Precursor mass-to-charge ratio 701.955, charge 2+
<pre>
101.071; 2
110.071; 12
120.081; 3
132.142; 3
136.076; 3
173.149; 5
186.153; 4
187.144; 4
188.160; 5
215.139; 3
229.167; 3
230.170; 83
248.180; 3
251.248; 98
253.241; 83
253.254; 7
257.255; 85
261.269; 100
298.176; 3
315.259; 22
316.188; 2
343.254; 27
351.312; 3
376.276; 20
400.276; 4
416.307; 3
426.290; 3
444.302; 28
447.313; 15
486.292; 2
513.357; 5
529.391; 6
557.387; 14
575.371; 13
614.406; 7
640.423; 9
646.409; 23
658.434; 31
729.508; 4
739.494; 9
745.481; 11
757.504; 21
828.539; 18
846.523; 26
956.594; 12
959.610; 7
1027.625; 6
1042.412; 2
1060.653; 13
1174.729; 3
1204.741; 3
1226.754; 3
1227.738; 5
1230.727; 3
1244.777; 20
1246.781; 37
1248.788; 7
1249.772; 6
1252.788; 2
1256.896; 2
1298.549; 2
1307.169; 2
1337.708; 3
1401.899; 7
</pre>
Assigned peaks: 376.276 y1; 447.313 y2; 575.371 y3; 646.409 y4; 745.481 y5; 846.523 y6; 959.610 y7; 1060.653 y8; 343.254 b1; 444.302 b2; 557.387 b3; 658.434 b4; 757.504 b5; 828.539 b6; 956.594 b7; 426.290 b2-H2O; 640.423 b4-H2O; 739.494 b5-H2O; 315.259 a1; 416.307 a2; 529.391 a3; 729.508 a5; 298.176 TIT-H2O internal; 316.188 TIT internal; 101.071 Imm-Q; 230.170 whole tag
ID: (tmt)-LTITVAQAK(tmt)
Confidence: almost certain
Modifications: a TMT 6/10/11-plex tag on the N-terminus and a TMT 6/10/11-plex tag on K9; Chemical formula: C58[13C]8H117N13[15N]2O17; Intensity explained: 43%; Bond coverage: 8 of 8; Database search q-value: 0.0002; Order not fixed by the main ion series: none

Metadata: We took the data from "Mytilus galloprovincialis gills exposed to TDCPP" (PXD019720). Source species: Mytilus galloprovincialis. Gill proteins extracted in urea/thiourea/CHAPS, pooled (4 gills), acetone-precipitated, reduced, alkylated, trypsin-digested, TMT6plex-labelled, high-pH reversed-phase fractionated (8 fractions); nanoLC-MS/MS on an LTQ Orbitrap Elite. Proteolytic enzyme: trypsin. Measured on LTQ Orbitrap Elite.